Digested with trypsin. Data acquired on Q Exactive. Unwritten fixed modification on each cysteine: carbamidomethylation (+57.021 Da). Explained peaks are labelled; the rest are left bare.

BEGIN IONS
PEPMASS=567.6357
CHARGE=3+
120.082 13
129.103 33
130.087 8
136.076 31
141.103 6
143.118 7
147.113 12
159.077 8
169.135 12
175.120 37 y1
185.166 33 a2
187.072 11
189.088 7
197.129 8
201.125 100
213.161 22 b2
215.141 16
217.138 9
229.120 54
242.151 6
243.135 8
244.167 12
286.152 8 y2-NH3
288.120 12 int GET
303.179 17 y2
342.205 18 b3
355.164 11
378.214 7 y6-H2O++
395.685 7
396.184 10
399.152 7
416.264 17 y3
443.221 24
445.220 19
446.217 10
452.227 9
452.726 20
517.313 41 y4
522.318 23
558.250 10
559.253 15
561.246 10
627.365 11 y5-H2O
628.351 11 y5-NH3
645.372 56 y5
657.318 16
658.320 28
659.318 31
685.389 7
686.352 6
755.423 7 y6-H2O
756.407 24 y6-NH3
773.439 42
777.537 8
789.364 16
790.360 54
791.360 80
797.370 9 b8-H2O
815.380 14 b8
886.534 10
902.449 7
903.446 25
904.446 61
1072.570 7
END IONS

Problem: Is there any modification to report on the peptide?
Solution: No, none to report.

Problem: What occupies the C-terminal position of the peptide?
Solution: R (arginine).

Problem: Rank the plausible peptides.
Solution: VLEGETGEIQQTIQR, probability 0.99

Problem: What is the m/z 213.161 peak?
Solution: The peak at m/z 213.161 is the ion b2, which here means the first 2 residues (VL), charge 1+.